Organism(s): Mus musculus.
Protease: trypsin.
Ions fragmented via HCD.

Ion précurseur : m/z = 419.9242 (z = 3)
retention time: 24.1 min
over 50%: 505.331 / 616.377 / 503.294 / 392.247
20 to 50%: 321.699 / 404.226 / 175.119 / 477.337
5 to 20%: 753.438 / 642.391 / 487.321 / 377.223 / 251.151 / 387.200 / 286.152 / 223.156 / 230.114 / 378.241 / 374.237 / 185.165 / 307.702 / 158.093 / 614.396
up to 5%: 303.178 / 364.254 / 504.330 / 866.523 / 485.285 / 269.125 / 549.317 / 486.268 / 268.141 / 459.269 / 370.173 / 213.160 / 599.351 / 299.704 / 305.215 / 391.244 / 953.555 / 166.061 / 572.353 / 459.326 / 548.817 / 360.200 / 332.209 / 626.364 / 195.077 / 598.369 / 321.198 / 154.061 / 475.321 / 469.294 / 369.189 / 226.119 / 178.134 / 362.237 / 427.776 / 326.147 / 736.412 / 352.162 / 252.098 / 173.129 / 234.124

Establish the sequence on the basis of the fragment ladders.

The precursor appears at m/z 419.9242 with charge 3+; its neutral mass is 1256.751 Da.

Starting from water plus a proton (19.018), the y series reads from the C-terminus:
y1 175.119: +156.101 = R
y2 303.178: +128.059 = Q
y3 404.226: +101.048 = T
y4 503.294: +99.068 = V
y5 616.377: +113.083 = L/I
y6 753.438: +137.061 = H
y7 866.523: +113.085 = L/I
MH+ exceeds the last y ion by 391.24, corresponding to S with the terminal +304.21

b series, read from the N-terminus, starting from a proton (1.007):
b1 392.247: +391.240 = S with the terminal +304.21
b2 505.331: +113.084 = L/I
b3 642.391: +137.060 = H

Record: peptide [TMTpro]-SIHLVTQR, matched; mass 1256.753 Da, calculated. Caveat: nothing in these steps tells L from I.

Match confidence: secure
Interpreted peaks:
* 158.093 = y1-NH3
* 175.119 = y1
* 185.165 = int. LV-CO
* 213.160 = int. LV
* 223.156 = int. IH-CO
* 230.114 = int. TQ
* 251.151 = int. IH
* 286.152 = y2-NH3
* 303.178 = y2
* 305.215 = cleaved tag
* 321.699 = b3²⁺
* 364.254 = a1
* 377.223 = y6²⁺
* 378.241 = b4²⁺
* 387.200 = y3-NH3
* 392.247 = b1
* 404.226 = y3
* 427.776 = b5²⁺
* 469.294 = b6-H2O²⁺
* 477.337 = a2
* 485.285 = y4-H2O
* 486.268 = y4-NH3
* 487.321 = b2-H2O
* 503.294 = y4
* 505.331 = b2
* 598.369 = y5-H2O
* 599.351 = y5-NH3
* 614.396 = a3
* 616.377 = y5
* 642.391 = b3
* 736.412 = y6-NH3
* 753.438 = y6
* 866.523 = y7